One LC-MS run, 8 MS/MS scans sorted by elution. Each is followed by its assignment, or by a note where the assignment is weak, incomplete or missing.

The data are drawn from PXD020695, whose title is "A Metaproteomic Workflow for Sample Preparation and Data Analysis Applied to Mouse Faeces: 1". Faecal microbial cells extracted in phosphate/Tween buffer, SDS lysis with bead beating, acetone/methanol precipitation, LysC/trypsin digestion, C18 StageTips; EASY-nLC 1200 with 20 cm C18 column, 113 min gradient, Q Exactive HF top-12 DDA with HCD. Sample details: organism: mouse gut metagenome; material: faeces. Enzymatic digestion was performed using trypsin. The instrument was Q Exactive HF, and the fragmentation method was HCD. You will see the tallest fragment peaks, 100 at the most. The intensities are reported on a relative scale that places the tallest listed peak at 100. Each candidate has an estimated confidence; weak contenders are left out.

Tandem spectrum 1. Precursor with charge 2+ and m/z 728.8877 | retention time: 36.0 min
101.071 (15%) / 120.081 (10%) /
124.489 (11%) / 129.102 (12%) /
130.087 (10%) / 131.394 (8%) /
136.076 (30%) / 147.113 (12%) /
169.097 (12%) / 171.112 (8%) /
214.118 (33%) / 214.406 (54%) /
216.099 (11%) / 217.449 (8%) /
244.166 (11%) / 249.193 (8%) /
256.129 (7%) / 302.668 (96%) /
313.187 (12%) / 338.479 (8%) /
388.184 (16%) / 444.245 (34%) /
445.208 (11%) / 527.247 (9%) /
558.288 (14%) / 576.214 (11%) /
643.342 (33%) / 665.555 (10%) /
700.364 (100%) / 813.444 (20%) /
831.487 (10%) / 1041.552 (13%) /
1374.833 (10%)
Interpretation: VNTTDLIGPSSQPK
P(correct): 0.99
Runners-up: n/a
Calculated monoisotopic mass: 1455.7569 Da | Order not fixed by the main ion series: V1-N2, D5-L6, P9-Q12
Marked peaks: 147.113 [y1 +K] | 244.166 [y2 +P] | 643.342 [y6] | 700.364 [y7 +G] | 813.444 [y8 +I] | 1041.552 [y10 +DL] | 214.118 [b2 +VN] | 129.102 [y1-H2O] | 130.087 [y1-NH3] | 101.071 [immonium Q]

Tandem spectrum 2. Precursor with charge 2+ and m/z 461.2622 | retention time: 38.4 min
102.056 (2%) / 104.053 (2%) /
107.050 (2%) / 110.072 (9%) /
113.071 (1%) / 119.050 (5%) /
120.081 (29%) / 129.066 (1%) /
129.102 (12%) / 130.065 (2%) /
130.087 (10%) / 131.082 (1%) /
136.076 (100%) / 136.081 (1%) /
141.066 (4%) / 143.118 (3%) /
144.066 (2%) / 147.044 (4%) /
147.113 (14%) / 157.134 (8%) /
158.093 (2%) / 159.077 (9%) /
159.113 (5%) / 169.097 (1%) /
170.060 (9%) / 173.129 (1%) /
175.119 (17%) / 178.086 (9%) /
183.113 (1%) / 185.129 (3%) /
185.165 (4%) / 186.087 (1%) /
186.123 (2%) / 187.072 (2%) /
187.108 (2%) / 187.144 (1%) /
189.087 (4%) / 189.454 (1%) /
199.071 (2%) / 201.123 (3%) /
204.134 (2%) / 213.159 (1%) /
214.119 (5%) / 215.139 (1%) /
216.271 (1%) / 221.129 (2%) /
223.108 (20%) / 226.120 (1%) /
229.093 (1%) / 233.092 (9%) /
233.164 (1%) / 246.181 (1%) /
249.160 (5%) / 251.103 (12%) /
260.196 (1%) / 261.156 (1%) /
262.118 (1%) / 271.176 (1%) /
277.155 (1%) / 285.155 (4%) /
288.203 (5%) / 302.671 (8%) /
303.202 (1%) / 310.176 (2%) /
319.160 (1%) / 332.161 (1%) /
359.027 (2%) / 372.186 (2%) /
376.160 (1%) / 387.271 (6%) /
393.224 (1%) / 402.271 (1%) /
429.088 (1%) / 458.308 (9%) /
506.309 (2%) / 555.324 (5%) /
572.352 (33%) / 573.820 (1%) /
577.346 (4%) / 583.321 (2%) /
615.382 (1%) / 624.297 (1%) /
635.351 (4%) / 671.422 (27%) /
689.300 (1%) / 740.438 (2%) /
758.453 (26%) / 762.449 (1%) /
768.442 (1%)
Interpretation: YSVNAVLR
P(correct): 0.99
Runners-up: n/a
Calculated monoisotopic mass: 920.5080 Da | Order not fixed by the main ion series: none
Marked peaks: 175.119 [y1 +R] | 288.203 [y2 +L] | 387.271 [y3 +V] | 458.308 [y4 +A] | 572.352 [y5 +N] | 671.422 [y6 +V] | 758.453 [y7 +S] | 251.103 [b2 +YS] | 158.093 [y1-NH3] | 271.176 [y2-NH3] | 555.324 [y5-NH3] | 740.438 [y7-H2O] | 233.092 [b2-H2O] | 332.161 [b3-H2O] | 223.108 [a2] | 159.113 [int(SV-CO)] | 169.097 [int(SV-H2O)] | 185.165 [int(VL-CO)] | 186.087 [int(NA)] | 186.123 [int(VN-CO)] | 187.108 [int(SV)] | 213.159 [int(VL)] | 214.119 [int(VN)] | 285.155 [int(VNA)] | 372.186 [int(SVNA)] | 136.076 [immonium Y]

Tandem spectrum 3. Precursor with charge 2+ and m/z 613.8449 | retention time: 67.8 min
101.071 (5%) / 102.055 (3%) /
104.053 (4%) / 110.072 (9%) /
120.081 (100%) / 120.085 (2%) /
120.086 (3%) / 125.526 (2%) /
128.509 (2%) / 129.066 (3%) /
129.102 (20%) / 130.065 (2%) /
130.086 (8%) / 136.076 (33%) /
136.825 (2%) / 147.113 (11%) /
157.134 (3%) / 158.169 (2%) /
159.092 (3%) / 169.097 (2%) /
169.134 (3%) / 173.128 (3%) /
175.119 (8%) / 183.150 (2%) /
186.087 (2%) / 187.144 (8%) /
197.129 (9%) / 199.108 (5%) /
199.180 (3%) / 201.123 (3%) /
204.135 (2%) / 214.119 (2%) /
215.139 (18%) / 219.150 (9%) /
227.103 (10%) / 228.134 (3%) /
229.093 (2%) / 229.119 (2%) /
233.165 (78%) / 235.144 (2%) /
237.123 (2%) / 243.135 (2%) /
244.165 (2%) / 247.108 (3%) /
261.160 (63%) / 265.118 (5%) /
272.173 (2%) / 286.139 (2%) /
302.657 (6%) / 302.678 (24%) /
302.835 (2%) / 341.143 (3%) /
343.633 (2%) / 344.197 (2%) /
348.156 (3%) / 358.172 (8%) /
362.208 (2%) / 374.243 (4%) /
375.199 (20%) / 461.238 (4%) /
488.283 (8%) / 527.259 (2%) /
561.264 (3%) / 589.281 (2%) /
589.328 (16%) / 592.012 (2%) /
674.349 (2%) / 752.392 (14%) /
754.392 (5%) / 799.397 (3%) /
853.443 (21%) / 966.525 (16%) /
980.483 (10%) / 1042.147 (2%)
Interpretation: LFLTYTINNK
P(correct): 0.99
Runners-up: n/a
Calculated monoisotopic mass: 1225.6707 Da | Order not fixed by the main ion series: L1-F2
Marked peaks: 147.113 [y1 +K] | 375.199 [y3 +NN] | 488.283 [y4 +I] | 589.328 [y5 +T] | 752.392 [y6 +Y] | 853.443 [y7 +T] | 261.160 [b2 +LF] | 374.243 [b3 +L] | 966.525 [b8] | 129.102 [y1-H2O] | 130.086 [y1-NH3] | 358.172 [y3-NH3] | 233.165 [a2] | 187.144 [int(LT-CO)] | 197.129 [int(LT-H2O)] | 215.139 [int(LT)] | 228.134 [int(IN)] | 229.093 [int(NN)] | 237.123 [int(TY-CO)] | 247.108 [int(TY-H2O)] | 265.118 [int(TY)] | 344.197 [int(FLT-H2O)] | 362.208 [int(FLT)] | 120.081 [immonium F] | 136.076 [immonium Y]

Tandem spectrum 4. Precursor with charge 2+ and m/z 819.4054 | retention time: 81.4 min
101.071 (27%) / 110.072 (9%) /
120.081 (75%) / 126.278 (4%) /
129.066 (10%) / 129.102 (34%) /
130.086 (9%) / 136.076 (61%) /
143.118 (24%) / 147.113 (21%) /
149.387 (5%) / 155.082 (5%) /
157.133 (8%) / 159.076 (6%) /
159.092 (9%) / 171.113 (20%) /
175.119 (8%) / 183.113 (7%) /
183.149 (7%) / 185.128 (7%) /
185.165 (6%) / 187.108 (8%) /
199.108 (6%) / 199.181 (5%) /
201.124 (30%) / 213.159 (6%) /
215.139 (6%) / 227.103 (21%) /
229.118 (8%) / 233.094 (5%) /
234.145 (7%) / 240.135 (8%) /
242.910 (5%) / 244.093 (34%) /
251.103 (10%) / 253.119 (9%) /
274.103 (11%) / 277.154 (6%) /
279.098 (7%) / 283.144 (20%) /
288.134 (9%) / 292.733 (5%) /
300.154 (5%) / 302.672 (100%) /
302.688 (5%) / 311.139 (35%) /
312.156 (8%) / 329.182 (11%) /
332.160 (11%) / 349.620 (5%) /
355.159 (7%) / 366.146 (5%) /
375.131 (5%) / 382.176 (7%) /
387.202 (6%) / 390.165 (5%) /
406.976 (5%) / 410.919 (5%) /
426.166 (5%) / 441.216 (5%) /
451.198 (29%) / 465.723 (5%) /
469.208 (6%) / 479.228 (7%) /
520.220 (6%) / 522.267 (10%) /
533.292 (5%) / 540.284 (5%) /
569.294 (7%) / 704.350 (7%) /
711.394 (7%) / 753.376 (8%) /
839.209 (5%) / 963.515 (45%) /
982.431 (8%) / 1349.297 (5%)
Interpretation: unidentified

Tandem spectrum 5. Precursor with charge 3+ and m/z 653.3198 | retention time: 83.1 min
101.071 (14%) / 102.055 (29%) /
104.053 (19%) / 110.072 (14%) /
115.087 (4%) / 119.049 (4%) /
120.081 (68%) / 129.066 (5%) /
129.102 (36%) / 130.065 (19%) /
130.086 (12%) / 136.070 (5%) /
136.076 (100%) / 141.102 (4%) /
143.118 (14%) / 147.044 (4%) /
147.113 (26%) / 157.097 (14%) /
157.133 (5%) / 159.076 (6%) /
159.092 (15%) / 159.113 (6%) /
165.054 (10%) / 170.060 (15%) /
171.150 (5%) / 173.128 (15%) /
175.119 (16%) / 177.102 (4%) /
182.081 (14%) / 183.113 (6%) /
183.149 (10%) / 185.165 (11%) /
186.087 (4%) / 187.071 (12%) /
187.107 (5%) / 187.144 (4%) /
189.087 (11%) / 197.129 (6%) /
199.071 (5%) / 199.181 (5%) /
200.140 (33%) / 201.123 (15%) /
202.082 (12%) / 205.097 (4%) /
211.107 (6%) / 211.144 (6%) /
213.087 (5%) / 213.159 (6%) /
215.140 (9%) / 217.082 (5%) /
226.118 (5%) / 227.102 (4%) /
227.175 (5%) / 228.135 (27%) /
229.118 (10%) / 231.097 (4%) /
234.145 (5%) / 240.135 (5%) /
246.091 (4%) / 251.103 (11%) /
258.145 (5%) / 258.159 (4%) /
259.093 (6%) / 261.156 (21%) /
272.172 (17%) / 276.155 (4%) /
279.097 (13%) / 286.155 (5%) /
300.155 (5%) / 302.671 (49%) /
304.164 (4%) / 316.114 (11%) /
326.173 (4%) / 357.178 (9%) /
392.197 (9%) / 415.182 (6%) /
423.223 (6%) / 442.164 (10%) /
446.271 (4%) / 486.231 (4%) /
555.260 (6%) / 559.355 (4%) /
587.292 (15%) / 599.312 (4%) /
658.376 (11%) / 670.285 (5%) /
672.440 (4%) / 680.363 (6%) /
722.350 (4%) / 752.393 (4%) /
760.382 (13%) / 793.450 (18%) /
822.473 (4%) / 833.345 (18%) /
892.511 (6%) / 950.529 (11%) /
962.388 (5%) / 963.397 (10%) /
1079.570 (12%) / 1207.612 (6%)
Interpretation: VSNANLGLNLEYDYMNK
P(correct): 0.98
Runners-up: n/a
Calculated monoisotopic mass: 1956.9251 Da | Order not fixed by the main ion series: V1-S2, N3-N5, G7-L10
Marked peaks: 147.113 [y1 +K] | 261.156 [y2 +N] | 392.197 [y3 +M] | 555.260 [y4 +Y] | 670.285 [y5 +D] | 833.345 [y6 +Y] | 962.388 [y7 +E] | 187.107 [b2 +VS] | 486.231 [b5 +NAN] | 599.312 [b6 +L] | 129.102 [y1-H2O] | 130.086 [y1-NH3] | 752.393 [b8-NH3] | 159.113 [a2] | 357.178 [int(NLE)] | 102.055 [immonium E] | 104.053 [immonium M] | 136.076 [immonium Y]

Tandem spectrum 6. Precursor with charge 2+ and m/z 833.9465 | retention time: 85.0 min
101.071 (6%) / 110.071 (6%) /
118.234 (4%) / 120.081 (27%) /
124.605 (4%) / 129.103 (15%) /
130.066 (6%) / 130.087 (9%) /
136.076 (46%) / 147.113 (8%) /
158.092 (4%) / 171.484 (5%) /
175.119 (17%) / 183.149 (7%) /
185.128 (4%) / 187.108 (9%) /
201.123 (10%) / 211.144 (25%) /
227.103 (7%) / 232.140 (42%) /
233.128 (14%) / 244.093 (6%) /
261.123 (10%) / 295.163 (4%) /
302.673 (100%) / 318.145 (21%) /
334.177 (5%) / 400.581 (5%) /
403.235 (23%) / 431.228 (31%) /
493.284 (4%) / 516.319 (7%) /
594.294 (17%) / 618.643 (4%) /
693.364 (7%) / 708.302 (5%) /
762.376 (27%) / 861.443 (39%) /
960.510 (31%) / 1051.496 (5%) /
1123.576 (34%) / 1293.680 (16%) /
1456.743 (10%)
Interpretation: IPYGLYVVTTNVDGR
P(correct): 0.99
Runners-up: n/a
Calculated monoisotopic mass: 1665.8726 Da | Order not fixed by the main ion series: I1-P2, T9-D13
Marked peaks: 175.119 [y1 +R] | 232.140 [y2 +G] | 762.376 [y7] | 861.443 [y8 +V] | 960.510 [y9 +V] | 1123.576 [y10 +Y] | 1293.680 [y12 +GL] | 1456.743 [y13 +Y] | 211.144 [b2 +IP] | 431.228 [b4 +YG] | 158.092 [y1-NH3] | 183.149 [a2] | 403.235 [a4] | 201.123 [int(VT)] | 233.128 [int(PY-CO)] | 261.123 [int(PY)] | 318.145 [int(PYG)] | 334.177 [int(YGL)] | 594.294 [int(PYGLY)] | 693.364 [int(PYGLYV)] | 136.076 [immonium Y]

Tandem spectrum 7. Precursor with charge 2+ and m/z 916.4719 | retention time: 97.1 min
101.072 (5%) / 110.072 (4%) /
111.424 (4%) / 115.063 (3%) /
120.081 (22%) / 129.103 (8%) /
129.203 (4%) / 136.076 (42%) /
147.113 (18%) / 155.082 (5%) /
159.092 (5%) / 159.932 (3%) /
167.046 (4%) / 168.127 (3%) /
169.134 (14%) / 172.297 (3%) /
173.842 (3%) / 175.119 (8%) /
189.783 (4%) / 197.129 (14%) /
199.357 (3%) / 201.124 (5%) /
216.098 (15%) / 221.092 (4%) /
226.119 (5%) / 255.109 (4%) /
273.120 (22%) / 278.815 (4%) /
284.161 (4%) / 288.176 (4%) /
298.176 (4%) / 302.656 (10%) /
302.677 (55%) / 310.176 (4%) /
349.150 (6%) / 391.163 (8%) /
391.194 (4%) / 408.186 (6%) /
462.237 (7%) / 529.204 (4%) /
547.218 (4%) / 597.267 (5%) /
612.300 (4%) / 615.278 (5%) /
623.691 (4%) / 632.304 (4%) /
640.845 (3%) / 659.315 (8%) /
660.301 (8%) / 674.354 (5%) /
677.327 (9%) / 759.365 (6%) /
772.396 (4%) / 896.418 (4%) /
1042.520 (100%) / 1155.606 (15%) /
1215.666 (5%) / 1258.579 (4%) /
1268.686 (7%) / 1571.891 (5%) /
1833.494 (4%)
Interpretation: no peptide assigned

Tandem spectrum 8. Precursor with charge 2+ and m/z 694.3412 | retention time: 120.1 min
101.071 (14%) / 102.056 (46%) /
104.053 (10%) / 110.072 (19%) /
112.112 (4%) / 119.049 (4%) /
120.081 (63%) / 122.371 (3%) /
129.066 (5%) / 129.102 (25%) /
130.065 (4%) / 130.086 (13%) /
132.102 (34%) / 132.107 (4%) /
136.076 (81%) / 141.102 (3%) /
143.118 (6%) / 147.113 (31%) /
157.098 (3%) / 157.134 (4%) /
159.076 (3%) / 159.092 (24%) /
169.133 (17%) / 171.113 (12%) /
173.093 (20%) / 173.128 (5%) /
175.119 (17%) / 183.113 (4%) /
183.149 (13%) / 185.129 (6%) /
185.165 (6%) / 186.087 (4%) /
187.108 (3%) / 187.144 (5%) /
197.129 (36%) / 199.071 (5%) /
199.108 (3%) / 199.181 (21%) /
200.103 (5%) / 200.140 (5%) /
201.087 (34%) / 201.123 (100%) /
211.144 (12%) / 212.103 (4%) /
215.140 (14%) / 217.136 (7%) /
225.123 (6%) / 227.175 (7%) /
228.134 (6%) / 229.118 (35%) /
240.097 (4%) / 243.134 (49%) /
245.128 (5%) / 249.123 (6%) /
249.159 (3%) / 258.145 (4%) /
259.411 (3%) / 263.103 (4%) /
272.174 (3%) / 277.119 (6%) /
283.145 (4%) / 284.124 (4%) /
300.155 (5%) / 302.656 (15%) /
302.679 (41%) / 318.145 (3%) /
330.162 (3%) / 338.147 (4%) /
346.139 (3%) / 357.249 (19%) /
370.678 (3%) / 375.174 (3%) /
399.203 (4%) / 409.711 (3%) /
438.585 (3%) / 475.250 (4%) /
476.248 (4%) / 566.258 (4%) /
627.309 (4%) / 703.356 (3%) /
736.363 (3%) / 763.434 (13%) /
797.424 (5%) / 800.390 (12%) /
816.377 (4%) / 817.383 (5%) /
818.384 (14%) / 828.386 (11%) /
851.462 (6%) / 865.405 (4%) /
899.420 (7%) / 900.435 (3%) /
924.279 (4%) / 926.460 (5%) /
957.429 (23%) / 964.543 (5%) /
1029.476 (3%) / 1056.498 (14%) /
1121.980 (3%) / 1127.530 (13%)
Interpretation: none found